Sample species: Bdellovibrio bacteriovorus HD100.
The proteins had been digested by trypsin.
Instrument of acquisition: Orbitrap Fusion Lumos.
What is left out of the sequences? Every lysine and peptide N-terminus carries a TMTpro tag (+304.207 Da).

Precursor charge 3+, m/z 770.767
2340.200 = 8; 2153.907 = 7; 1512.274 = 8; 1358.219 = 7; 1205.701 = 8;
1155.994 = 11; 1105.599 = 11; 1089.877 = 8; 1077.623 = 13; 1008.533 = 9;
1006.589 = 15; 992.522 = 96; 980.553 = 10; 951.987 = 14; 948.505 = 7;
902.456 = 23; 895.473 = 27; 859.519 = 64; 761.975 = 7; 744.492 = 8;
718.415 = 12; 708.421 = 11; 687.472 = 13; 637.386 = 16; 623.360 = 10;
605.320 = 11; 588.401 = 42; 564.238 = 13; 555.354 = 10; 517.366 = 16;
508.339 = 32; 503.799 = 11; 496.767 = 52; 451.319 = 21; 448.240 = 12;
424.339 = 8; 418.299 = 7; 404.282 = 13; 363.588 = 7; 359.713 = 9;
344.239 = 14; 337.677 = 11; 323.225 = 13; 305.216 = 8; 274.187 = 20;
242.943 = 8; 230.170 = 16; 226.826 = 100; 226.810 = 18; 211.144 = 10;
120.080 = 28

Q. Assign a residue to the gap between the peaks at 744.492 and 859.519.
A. The peaks are 115.027 apart, matching aspartate (D) with residue mass 115.027.

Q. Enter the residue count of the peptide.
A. It contains 19 residues.

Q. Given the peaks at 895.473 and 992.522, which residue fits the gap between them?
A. Taking the difference yields 97.049, in agreement with proline (P), residue mass 97.053.

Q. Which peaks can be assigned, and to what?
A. 120.080 -> imm. F; 211.144 -> internal LP; 305.216 -> cleaved tag; 404.282 -> b1; 448.240 -> y8(2+); 496.767 -> y9(2+); 517.366 -> b2; 588.401 -> b3; 687.472 -> b4; 744.492 -> b5; 859.519 -> b6; 895.473 -> y8; 992.522 -> y9; 1006.589 -> b7; 1077.623 -> b8

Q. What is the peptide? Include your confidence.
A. VIAVGDFAQLPPVTHTGQR (firm, 99%)

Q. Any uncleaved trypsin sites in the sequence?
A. Count: 0.

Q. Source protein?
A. ATP-dependent DNA helicase Pif1 (pif1, Q6MHJ5), residues 165 to 183.

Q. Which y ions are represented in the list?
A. y8 and y9.

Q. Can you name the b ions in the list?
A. b1, b2, b3, b4, b5, b6, b7 and b8.